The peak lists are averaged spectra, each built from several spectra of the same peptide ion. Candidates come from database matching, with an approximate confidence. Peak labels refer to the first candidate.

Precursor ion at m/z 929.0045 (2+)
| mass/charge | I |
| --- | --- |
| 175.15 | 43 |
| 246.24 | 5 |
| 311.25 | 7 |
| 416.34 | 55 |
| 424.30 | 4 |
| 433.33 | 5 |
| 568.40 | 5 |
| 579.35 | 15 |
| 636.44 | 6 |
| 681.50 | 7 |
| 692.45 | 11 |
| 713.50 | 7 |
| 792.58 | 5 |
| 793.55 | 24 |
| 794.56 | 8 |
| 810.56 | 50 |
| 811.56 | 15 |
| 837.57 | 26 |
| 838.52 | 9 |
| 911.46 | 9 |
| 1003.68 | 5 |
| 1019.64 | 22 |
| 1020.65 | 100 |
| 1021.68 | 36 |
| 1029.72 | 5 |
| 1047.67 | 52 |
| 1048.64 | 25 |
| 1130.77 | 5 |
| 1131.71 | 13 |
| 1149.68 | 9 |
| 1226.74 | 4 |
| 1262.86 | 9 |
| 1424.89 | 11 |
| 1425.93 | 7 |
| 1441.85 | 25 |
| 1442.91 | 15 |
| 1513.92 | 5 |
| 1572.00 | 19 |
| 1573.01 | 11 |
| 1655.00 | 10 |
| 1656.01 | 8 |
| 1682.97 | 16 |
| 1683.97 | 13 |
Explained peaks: y10 (1020.65); y4 (416.34); b8 (1047.67); y8 (810.56); y1 (175.15); y10 M+1 (1021.68); b6 (837.57); b8 M+1 (1048.64); b12 (1441.85); y8-17 (793.55); a8 (1019.64); y14 (1572.00); b15 (1682.97); b4-17 (579.35); y8 M+1 (811.56); b12 M+1 (1442.91); y11-17 (1131.71); b15 M+1 (1683.97); y14 M+1 (1573.01); b5-17 (692.45); y13 (1424.89); a15 (1655.00); b6 M+1 (838.52); y8-17 M+1 (794.56); y13 M+1 (1425.93); y7 (713.50); a5 (681.50); y2 (246.24); b8-18 (1029.72); y10-17 (1003.68); y8-18 (792.58); y11-18 (1130.77); b3 (433.33); a4 (568.40)
Leading candidate: ERFYLQPLPPAEAVAR (confident, 99%)
Mods: none
Chemical formula: C86H133N23O23
Monoisotopic mass: 1855.9945 Da
Bond coverage: 8 of 15
Species: Zea mays

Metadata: This one is from Zea mays. Ion dissociation was performed by HCD. The fragment scans are low resolution (about ±0.5 m/z).